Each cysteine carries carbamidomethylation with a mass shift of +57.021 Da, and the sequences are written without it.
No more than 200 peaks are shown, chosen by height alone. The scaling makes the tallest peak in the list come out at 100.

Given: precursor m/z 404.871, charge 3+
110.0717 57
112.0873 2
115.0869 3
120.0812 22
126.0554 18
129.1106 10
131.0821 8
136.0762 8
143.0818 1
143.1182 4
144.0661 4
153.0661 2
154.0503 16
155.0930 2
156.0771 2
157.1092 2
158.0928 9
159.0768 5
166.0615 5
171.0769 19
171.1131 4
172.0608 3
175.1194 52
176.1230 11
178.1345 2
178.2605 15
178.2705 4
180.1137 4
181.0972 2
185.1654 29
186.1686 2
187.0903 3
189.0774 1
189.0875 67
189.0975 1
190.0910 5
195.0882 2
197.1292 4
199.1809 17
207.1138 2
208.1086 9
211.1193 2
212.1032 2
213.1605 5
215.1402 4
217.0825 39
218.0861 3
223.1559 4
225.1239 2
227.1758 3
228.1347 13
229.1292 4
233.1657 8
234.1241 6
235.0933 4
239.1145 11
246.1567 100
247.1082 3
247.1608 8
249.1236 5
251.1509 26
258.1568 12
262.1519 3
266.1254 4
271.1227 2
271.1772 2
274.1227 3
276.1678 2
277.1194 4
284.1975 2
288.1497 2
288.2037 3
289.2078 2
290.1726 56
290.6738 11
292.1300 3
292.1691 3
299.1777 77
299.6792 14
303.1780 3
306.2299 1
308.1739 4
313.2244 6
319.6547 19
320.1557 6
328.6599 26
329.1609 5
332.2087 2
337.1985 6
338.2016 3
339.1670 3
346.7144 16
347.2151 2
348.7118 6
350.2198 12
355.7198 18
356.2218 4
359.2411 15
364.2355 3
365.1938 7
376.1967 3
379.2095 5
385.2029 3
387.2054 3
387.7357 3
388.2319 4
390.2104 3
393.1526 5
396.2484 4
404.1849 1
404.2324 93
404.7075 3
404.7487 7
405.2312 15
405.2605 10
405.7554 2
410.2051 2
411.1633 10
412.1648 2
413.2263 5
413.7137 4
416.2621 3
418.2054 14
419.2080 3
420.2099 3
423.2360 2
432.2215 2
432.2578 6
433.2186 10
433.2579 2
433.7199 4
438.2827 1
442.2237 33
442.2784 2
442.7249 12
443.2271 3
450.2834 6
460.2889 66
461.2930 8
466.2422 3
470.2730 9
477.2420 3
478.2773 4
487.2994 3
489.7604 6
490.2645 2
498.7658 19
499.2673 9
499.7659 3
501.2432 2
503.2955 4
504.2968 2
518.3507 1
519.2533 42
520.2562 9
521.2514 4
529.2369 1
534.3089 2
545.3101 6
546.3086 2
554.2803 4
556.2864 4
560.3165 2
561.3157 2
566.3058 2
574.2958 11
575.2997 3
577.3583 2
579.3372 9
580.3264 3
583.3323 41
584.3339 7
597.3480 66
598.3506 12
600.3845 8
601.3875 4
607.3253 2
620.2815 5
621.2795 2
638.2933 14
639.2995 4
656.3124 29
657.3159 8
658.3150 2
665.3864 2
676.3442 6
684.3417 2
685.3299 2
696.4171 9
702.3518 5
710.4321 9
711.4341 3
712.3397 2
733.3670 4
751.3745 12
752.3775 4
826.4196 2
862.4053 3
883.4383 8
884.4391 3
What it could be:
#1 SELGGLHTGDAR - firm
Mods: none; Monoisotopic mass: 1211.5895 Da; Bonds covered: 10 of 11; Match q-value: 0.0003; Observed mass: 1211.591 Da; Order not shown by the fragments: S1-E2
Peak identities: 246.16 is y2; 189.09 is a2; 110.07 is immonium H; 175.12 is y1; 519.25 is y5; 217.08 is b2; 442.22 is y9²⁺; 656.31 is y6; 328.66 is y6²⁺; 319.65 is y6-H2O²⁺; 498.77 is y10²⁺; 418.21 is y4; 228.13 is int LGG; 442.72 is y9²⁺+i; 176.12 is y1+i; 433.22 is y9-H2O²⁺; 411.16 is int HTGD; 499.27 is y10²⁺+i; 158.09 is y1-NH3; 520.26 is y5+i; 657.32 is y6+i; 883.44 is y9; 247.16 is y2+i; 365.19 is int GGLH; 489.76 is y10-H2O²⁺; 676.34 is b7-H2O; 320.16 is y6-H2O²⁺+i; 329.16 is y6²⁺+i; 190.09 is a2+i; 413.71 is y8²⁺; 308.17 is int GLH; 229.13 is y2-NH3; 554.28 is y11-H2O²⁺; 433.72 is y9-H2O²⁺+i; 419.21 is y4+i; 443.23 is y9²⁺+2i; 218.09 is b2+i; 884.44 is y9+i; 376.20 is y7-H2O²⁺; 499.77 is y10²⁺+2i; 385.20 is y7²⁺; 826.42 is y8; 112.09 is immonium R-NH3; 501.24 is y5-H2O; 490.26 is y10-H2O²⁺+i; 658.32 is y6+2i; 412.16 is int HTGD+i; 157.11 is y1-H2O; 181.10 is y3²⁺

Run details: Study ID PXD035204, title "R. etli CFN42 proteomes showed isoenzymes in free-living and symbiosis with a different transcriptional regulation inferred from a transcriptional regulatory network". The sample comes from Rhizobium etli CFN 42. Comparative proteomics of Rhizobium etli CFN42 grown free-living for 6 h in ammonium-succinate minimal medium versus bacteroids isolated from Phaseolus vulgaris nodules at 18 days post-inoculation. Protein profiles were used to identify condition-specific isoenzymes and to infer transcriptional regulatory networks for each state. Experimental condition: strain: CFN42; material: free-living cells; setting: free-living culture; time: 6 h growth; medium: minimal medium with ammonium chloride and succinate. The proteins had been digested by trypsin. Instrument: LTQ, HCD.